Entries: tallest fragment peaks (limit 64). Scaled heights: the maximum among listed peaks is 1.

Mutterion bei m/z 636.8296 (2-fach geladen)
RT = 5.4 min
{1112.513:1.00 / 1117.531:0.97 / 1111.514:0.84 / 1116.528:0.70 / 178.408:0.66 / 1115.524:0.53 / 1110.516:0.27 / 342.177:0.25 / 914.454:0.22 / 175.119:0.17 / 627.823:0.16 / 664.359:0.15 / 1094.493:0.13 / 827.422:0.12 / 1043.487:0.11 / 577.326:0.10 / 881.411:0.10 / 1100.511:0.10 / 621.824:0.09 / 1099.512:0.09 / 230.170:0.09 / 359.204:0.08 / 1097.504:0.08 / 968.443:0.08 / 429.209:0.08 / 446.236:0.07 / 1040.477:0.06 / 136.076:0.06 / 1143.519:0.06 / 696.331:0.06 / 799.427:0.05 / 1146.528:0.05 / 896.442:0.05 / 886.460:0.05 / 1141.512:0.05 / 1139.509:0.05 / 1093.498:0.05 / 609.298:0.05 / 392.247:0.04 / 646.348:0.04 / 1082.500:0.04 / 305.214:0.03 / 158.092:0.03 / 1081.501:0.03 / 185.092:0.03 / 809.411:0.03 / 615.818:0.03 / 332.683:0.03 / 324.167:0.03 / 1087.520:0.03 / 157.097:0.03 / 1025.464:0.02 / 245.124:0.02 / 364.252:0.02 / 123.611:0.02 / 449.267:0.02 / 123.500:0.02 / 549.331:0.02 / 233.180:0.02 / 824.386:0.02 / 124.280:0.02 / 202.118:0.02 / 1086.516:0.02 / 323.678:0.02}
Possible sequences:
1) (tmtpro)-SGQSYSPSR 0.99
Modified residues: a TMTpro tag on the N-terminus; Molecular formula: C47[13C]7H86N14[15N]2O19; Calculated mass: 1271.6431 Da; Bond coverage: 7 of 8; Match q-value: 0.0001; Protein: ATPase WRNIP1 (WRNIP1, Q96S55); Stretches of unproven order: P7-S8
Explained peaks: y1 = 175.119, y3 = 359.204, y4 = 446.236, y5 = 609.298, y6 = 696.331, y7 = 824.386, y8 = 881.411, b1 = 392.247, b2 = 449.267, b3 = 577.326, b4 = 664.359, b5 = 827.422, b6 = 914.454, y1-NH3 = 158.092, y2-NH3 = 245.124, y3-NH3 = 342.177, y4-NH3 = 429.209, b4-H2O = 646.348, b5-H2O = 809.411, b6-H2O = 896.442, a1 = 364.252, a3 = 549.331, a5 = 799.427, a6 = 886.460, p-H2O++ = 627.823, imm(Y) = 136.076, tag ion = 305.214

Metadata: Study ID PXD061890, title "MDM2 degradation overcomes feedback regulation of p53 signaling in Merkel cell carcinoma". Source organism: Homo sapiens. Proteins were digested with trypsin. Fragmentation by HCD; spectra measured on Orbitrap Fusion Lumos.